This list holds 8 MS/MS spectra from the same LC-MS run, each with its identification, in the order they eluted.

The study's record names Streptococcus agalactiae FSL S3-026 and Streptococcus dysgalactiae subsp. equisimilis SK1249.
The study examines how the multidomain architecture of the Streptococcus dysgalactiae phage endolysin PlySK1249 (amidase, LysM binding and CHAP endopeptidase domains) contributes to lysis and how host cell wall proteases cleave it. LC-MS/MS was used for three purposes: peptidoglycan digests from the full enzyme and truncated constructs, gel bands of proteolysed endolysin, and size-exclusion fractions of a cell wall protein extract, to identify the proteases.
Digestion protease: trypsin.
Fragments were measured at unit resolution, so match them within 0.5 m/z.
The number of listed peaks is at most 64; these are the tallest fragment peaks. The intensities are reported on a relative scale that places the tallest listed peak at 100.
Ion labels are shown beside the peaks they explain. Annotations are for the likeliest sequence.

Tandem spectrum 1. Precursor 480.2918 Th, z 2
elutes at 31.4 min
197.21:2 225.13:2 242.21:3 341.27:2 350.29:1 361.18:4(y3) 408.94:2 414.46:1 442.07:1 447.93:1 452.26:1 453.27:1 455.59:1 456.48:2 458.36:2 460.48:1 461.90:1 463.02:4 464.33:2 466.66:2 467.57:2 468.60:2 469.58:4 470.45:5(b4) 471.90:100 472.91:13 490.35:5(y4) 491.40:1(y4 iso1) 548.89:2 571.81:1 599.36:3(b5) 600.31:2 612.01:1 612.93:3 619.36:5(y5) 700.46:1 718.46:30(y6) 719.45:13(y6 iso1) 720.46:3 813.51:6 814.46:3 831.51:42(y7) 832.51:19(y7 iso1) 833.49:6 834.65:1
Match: KIVEETLK [almost certain]
Modifications: none

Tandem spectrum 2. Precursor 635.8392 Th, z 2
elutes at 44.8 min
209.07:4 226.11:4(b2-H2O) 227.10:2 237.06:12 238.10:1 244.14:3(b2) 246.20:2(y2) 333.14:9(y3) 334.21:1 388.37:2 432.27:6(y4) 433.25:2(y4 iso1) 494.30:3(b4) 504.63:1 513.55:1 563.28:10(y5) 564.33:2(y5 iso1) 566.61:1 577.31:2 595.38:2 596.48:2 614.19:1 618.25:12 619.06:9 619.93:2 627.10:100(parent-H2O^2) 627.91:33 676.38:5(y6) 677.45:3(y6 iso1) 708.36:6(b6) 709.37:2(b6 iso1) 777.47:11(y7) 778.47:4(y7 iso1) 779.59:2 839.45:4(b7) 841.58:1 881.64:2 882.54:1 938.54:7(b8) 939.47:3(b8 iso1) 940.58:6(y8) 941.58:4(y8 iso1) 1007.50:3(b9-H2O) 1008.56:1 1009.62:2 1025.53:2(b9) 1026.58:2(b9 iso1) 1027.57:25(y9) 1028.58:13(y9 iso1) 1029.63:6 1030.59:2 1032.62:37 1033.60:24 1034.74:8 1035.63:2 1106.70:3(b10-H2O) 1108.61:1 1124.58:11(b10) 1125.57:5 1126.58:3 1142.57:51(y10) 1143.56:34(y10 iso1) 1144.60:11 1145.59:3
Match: KDSYTIMVSVK [almost certain]
Modifications: none

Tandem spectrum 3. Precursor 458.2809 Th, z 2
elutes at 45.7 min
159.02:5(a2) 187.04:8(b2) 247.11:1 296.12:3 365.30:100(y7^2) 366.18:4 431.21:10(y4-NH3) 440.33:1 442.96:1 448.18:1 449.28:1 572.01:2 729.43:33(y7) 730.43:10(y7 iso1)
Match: SVPALSTLK [highly likely]
Modifications: none

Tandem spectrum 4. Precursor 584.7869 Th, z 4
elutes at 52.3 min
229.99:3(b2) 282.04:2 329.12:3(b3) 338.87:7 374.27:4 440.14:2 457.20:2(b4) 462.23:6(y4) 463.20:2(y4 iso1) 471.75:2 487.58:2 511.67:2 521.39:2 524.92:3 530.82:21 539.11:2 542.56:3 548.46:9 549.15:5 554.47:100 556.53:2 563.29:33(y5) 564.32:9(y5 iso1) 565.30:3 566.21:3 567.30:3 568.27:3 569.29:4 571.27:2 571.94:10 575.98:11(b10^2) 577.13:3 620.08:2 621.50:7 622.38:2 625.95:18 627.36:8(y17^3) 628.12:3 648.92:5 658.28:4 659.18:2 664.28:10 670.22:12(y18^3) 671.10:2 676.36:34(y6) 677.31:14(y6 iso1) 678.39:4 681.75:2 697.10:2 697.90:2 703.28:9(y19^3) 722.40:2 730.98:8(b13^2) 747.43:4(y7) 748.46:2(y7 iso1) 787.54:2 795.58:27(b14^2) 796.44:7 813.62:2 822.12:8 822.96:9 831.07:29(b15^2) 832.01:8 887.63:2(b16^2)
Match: DNVQGTDYEKPVNEAITSVEK [almost certain]
Modifications: none

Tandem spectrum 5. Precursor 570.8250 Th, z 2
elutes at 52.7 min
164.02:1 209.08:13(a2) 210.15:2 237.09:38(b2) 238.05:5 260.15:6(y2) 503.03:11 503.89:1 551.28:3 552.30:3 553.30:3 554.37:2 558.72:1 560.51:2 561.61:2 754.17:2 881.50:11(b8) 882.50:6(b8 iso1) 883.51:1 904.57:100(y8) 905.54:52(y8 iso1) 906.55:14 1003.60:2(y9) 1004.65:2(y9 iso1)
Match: HVPTIFADIK [highly likely]
Modifications: none

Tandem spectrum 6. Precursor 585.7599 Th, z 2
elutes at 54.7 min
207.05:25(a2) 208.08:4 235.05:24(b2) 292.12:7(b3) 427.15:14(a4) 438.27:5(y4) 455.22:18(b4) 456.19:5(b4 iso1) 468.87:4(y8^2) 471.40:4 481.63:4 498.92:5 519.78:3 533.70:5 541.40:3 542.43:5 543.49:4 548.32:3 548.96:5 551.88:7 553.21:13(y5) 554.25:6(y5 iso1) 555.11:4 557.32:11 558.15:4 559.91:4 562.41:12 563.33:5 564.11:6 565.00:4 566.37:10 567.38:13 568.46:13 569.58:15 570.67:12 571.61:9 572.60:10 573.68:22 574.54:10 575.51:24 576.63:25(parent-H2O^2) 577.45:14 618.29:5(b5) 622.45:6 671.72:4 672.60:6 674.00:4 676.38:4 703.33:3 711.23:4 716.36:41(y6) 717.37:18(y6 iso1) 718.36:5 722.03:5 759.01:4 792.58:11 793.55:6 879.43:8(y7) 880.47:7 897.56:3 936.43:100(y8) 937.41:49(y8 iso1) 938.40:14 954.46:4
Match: SFGYYDFSGK [almost certain]
Modifications: none

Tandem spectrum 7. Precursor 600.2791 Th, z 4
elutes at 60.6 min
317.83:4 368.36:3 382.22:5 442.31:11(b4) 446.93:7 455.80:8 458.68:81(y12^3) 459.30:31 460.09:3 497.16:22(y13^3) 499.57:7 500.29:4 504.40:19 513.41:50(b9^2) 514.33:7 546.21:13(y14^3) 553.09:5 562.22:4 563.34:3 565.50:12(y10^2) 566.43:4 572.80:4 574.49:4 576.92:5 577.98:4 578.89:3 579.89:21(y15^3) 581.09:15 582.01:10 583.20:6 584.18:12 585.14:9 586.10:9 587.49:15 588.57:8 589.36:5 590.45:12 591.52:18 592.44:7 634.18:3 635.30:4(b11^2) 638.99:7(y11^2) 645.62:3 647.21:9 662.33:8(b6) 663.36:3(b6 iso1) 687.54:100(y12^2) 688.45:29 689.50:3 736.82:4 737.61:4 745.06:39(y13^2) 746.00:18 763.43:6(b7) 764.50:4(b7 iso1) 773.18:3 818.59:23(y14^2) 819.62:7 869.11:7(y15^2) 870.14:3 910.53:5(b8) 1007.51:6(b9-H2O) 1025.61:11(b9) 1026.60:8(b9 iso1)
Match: AKELGYTFDPFMGNGGDWQHK [highly likely]
Modifications: none

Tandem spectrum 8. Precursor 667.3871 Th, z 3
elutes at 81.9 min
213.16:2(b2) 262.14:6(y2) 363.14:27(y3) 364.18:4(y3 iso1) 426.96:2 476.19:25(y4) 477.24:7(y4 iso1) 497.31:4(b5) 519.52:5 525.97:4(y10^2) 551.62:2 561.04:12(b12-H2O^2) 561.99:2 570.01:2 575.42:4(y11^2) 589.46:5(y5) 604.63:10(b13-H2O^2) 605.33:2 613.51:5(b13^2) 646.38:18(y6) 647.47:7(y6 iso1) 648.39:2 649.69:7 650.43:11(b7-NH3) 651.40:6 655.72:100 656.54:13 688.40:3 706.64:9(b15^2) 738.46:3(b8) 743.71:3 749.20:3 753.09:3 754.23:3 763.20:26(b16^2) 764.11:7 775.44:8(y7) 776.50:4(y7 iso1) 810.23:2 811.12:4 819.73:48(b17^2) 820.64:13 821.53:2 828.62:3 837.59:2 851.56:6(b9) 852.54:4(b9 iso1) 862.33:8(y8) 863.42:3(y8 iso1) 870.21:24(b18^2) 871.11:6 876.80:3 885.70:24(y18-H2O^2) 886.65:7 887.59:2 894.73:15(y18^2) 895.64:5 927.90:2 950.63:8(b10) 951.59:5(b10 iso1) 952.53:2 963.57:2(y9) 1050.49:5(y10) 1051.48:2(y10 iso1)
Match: VLNGLGIAIVSTSEGLLTDK [highly likely]
Modifications: none